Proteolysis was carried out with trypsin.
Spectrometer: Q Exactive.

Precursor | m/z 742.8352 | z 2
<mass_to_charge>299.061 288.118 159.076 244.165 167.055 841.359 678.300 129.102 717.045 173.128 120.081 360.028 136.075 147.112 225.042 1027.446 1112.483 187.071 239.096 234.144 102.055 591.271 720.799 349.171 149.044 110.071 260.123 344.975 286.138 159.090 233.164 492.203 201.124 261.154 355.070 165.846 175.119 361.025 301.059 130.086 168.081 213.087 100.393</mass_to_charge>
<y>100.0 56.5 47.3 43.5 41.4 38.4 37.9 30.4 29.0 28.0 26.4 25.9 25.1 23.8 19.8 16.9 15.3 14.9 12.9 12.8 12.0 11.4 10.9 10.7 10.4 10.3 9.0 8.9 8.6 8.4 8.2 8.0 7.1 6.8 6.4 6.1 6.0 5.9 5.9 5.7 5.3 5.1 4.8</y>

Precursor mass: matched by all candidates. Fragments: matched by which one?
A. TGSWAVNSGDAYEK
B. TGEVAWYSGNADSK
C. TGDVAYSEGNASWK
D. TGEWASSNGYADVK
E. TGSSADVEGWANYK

Answer: B
Matched b and y ions by option: 2 for A, 9 for B, 3 for C, 3 for D and 2 for E.

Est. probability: 99%
Matched peaks: 102.055 is immonium E | 129.102 is y1-H2O | 130.086 is y1-NH3 | 136.075 is immonium Y | 147.112 is y1 | 159.076 is b2 | 159.090 is immonium W | 234.144 is y2 | 260.123 is a3 | 286.138 is GEV internal | 288.118 is b3 | 349.171 is y3 | 591.271 is y6 | 678.300 is y7 | 841.359 is y8 | 1027.446 is y9